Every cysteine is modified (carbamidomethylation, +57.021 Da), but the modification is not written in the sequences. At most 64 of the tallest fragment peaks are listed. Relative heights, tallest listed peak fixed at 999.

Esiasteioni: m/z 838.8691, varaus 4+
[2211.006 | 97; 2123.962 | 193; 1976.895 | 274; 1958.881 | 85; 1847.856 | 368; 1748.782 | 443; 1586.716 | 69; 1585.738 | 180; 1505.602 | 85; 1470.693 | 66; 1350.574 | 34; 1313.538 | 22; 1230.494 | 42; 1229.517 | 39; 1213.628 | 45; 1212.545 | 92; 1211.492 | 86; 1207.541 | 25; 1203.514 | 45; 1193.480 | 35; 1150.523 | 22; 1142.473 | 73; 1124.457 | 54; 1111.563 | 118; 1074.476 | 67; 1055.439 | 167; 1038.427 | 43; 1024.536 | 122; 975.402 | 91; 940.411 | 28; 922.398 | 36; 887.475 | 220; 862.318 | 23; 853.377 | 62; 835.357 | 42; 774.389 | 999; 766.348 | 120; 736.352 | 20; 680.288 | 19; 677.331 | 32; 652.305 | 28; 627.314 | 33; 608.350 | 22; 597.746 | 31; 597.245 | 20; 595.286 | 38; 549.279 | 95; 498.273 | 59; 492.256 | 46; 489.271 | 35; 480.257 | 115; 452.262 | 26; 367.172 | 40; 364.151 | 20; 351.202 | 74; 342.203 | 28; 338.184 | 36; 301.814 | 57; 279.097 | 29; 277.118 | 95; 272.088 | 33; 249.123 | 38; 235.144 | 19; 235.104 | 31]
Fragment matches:
int. FE-CO	249.123
int. FE	277.118
int. YD	279.097
y2	338.184
int. SFE	364.151
b4	367.172
a5	452.262
b5	480.257
y4	492.256
y5	549.279
b6	595.286
b7	652.305
y6	677.331
b8	766.348
y7	774.389
b9	853.377
y8	887.475
b10-H2O	922.398
b10	940.411
y9	1024.536
b11	1055.439
y10	1111.563
b12-H2O	1124.457
b12	1142.473
b13-H2O	1211.492
b13	1229.517
y13	1470.693
b15	1505.602
y14	1585.738
y15	1748.782
y16	1847.856
y17-H2O	1958.881
y17	1976.895
y18	2123.962
y19	2211.006
Putative peptide: AASHLN(deam)GNSSDSSFEVYDEETSHLPQGPGYR
Estimated probability: 0.98
PTMs: deamidation on N6
Elemental formula: C142H206N40O55
Monoisotopic mass: 3351.4552 Da
Error: -2.4 ppm
Matched intensity: 79%
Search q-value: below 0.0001
Protein: Nucleoporin NUP82 (SMACR_05282, A0A8S8ZLS3)
Position in protein: 85-115
Observed mass: 3351.447 Da

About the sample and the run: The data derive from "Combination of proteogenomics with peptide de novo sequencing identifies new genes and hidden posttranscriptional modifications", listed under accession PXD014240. The sample was prepared from Sordaria macrospora. Recorded for this sample: strain: R19027 (wild type); genotype: wild type; genome: PRJNA391581; material: mycelium; time: 7 days; medium: BMM liquid medium; method: trypsin digestion, pH 8. The enzyme used for digestion was trypsin.